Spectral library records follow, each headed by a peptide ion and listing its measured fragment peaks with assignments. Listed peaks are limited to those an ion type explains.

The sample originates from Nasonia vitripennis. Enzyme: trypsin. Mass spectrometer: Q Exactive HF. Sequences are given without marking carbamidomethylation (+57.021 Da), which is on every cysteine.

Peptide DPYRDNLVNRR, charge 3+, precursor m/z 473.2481
112.087 1 imm(R-NH3)
136.075 1 imm(Y)
175.119 11 y1
185.092 3 a2
386.232 21 y6^2+
428.235 6 y3-NH3
434.905 100 y10^3+
443.744 1 y7^2+
445.260 3 y3
467.239 1 precursor-H2O^3+
467.572 4 precursor-NH3^3+
513.282 4 y8-NH3^2+
527.304 5 y4-NH3
532.250 7 b4
544.329 1 y4
594.814 10 y9-NH3^2+
603.324 1 y9^2+
643.341 3 y10-NH3^2+
646.287 2 internal-PYRDN
647.282 4 b5
759.373 1 internal-PYRDNL
761.317 2 b6
P(correct): 99%

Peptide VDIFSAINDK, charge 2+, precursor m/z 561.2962
84.081 9 imm(K-NH3)
86.097 100 imm(L/I)
120.081 34 imm(F)
129.102 17 y1-H2O
130.086 7 y1-NH3
147.112 11 y1
157.133 5 internal-AI-CO
159.076 3 internal-SA
185.128 5 internal-AI
187.108 12 a2
200.139 3 internal-IN-CO
201.123 7 internal-DI-CO
215.102 20 b2
228.133 6 internal-IN
229.117 4 internal-DI
233.164 11 internal-IF-CO
261.159 4 internal-IF
262.139 3 y2
328.185 8 b3
359.156 4 y3-NH3
376.182 14 y3
419.230 1 internal-IFSA
647.334 28 y6
776.390 1 y7-H2O
794.403 31 y7
907.486 9 y8
P(correct): 99%

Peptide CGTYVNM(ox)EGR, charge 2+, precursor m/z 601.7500
84.045 21 imm(E-H2O)
133.043 39 a1
136.075 28 imm(Y)
175.119 31 y1
190.065 12 a2
218.059 57 b2
232.140 26 y2
301.097 42 b3-H2O
319.106 83 b3
361.183 14 y3
444.220 6 y4-CH4SO
454.177 5 a4
464.160 14 b4-H2O
482.175 12 b4
484.219 6 y8-H2O^2+
508.222 15 y4
558.262 57 y5-CH4SO
592.745 12 precursor-H2O^2+
622.259 100 y5
657.332 45 y6-CH4SO
721.328 75 y6
820.390 46 y7-CH4SO
884.391 55 y7
921.446 24 y8-CH4SO
978.461 10 y9-CH4SO
985.448 24 y8
1042.467 9 y9
P(correct): 99%

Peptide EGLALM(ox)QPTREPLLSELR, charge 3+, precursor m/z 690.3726
175.119 91 y1
187.071 58 b2
282.143 18 b3-H2O
288.200 42 y2
300.155 14 b3
353.178 46 b4-H2O
411.257 47 internal-PLLS
504.269 16 y4
617.353 25 y5
655.874 89 y11^2+
719.905 37 y12^2+
793.419 100 y13^2+
818.434 56 b15-NH3^2+
849.964 75 y14^2+
885.472 52 y15^2+
P(correct): 99%

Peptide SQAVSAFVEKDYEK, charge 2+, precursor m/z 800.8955
129.102 33 y1-H2O
130.087 10 y1-NH3
147.113 24 y1
199.071 6 b2-NH3
216.098 94 b2
258.143 8 y2-H2O
287.135 100 b3
358.208 7 a4
386.203 9 b4
439.218 11 y3
554.245 8 y4
682.334 7 y5
693.350 20 y12^2+
811.378 8 y6
910.447 11 y7
1057.519 25 y8
1128.556 29 y9
1215.585 76 y10
1314.650 24 y11
1385.694 31 y12
P(correct): 99%

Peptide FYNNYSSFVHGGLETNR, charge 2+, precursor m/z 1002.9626
175.119 19 y1
228.133 3 internal-GGL
229.093 10 internal-NN
278.114 9 internal-YN
283.144 26 a2
289.158 6 y2
311.138 15 b2
345.141 3 internal-ETN
390.208 17 y3
392.154 11 internal-YNN
425.180 12 b3
442.214 5 y8^2+
519.252 10 y4
522.193 3 b4-NH3
539.222 15 b4
632.331 7 y5
652.317 3 y12^2+
674.288 8 a5
685.260 5 b5-NH3
689.355 17 y6
702.281 12 b5
733.845 6 y13^2+
746.379 81 y7
790.878 9 y14^2+
839.379 7 y15-NH3^2+
847.894 19 y15^2+
866.406 7 y8-NH3
883.437 100 y8
929.417 8 y16^2+
982.505 42 y9
993.971 9 precursor-H2O^2+
994.456 39 precursor-NH3^2+
1006.383 5 b8-NH3
1105.455 5 b9-NH3
1129.576 27 y10
1198.572 4 y11-H2O
1216.609 40 y11
1242.523 6 b10-NH3
1259.547 13 b10
1285.638 10 y12-H2O
1286.623 13 y12-NH3
1303.641 64 y12
1316.572 5 b11
1466.703 21 y13
1468.687 7 b13-H2O
1580.733 10 y14
1694.800 9 y15
P(correct): 99%